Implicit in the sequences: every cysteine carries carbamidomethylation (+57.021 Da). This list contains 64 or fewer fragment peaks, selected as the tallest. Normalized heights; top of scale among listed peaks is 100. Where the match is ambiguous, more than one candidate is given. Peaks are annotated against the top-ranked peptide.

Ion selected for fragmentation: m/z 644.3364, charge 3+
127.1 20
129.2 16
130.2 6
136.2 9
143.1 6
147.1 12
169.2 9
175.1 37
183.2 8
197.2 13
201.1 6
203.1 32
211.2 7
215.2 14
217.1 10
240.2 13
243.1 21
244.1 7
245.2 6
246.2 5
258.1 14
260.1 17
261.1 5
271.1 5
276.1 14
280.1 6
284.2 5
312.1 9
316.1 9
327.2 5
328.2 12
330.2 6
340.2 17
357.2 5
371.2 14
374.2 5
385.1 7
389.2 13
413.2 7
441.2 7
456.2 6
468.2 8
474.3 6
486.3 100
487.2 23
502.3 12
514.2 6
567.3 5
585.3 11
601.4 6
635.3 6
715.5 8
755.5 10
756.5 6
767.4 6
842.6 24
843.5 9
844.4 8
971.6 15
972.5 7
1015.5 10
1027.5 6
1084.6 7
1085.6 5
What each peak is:
* 147.1 = y1 +K
* 260.1 = y2 +I
* 389.2 = y3 +E
* 502.3 = y4 +L
* 601.4 = y5 +V
* 1015.5 = y9
* 258.1 = b2 +EK
* 585.3 = b5 +PVM
* 243.1 = y2-NH3
* 371.2 = y3-H2O
* 240.2 = b2-H2O
* 567.3 = b5-H2O
* 767.4 = b7-H2O
* 327.2 = a3
Sequence: EKPVMISMGNENVLEIK
Confidence in the match: confident
Alternative assignments: none found
Modifications: none
Elemental formula: C83H143N21O27S2
Theoretical neutral mass: 1929.9904 Da
Bonds covered: 8 of 16
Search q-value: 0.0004
Protein match: Hepatocyte growth factor receptor (MET, P08581)
Residues: 845-861
Precursor neutral mass: 1929.987 Da

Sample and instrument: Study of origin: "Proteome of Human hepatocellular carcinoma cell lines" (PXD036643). The sample analysed here came from Homo sapiens. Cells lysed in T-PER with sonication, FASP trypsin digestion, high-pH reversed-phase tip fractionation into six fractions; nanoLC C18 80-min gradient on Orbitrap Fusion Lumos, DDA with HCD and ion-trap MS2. Experimental condition: run type: fraction series; strain: HCCLM3; material: cultured cells; health: hepatocellular carcinoma; medium: DMEM with 10% fetal bovine serum; extract: whole-cell lysate tryptic peptides, high-pH reversed-phase fractionated; fraction: 4. For digestion, trypsin was used. Dissociation method: HCD. MS2 resolution: low (0.5 m/z tolerance).